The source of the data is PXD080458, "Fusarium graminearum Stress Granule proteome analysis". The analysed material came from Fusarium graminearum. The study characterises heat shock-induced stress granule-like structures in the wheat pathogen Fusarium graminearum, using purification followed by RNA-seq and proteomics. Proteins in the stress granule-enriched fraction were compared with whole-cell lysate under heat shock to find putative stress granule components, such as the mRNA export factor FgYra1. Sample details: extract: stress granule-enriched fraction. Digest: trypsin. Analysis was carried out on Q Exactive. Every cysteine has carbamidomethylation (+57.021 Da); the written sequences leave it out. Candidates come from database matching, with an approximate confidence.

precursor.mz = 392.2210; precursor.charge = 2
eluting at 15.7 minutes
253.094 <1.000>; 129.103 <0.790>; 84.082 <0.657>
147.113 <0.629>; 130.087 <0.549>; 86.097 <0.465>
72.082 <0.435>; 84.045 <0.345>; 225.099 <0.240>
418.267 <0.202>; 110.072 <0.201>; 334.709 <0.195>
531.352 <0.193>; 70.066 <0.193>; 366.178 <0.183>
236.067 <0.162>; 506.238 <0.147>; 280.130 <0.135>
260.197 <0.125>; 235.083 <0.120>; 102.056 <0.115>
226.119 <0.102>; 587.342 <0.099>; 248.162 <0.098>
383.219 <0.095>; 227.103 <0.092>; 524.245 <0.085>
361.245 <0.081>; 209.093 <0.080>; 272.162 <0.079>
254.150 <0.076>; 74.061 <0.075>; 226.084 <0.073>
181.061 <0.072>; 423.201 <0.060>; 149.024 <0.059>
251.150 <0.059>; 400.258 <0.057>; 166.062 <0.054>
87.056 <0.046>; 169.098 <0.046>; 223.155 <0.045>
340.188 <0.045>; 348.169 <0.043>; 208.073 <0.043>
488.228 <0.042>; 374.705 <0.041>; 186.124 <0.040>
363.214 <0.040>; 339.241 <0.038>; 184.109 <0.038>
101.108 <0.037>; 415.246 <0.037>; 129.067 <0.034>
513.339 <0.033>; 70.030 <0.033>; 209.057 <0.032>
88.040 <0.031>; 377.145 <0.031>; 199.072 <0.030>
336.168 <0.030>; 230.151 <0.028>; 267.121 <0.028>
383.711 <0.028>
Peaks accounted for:
m/z 147.113: y1+ +K
m/z 260.197: y2+ +L
m/z 361.245: y3+ +T
m/z 418.267: y4+ +G
m/z 531.352: y5+ +I
m/z 334.709: y6++ +H
m/z 253.094: b2+ +DH
m/z 366.178: b3+ +I
m/z 423.201: b4+ +G
m/z 524.245: b5+ +T
m/z 129.103: y1-H2O+
m/z 130.087: y1-NH3+
m/z 400.258: y4-H2O+
m/z 513.339: y5-H2O+
m/z 235.083: b2-H2O+
m/z 348.169: b3-H2O+
m/z 506.238: b5-H2O+
m/z 88.040: a1+
m/z 225.099: a2+
m/z 383.219: precursor-H2O++
m/z 383.711: precursor-NH3++
m/z 223.155: int(HI-CO)
m/z 251.150: int(HI)
m/z 254.150: int(IGT-H2O)
m/z 272.162: int(IGT)
m/z 74.061: imm. T
m/z 84.082: imm. K-NH3
m/z 86.097: imm. L/I
m/z 101.108: imm. K
m/z 110.072: imm. H
Interpretation: DHIGTLK
Estimated confidence: near certain
Close rivals: none close
Modified residues: none
Precursor error: -1.5 ppm
Share of listed intensity explained: 70%
Backbone bonds with an ion: 6 of 6
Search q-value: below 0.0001
From protein: NADH:ubiquinone oxidoreductase 30kDa subunit domain-containing protein (FUG_LOCUS306178, A0A2H3H451)
Location: 56-62
Residues whose order the peaks leave open: none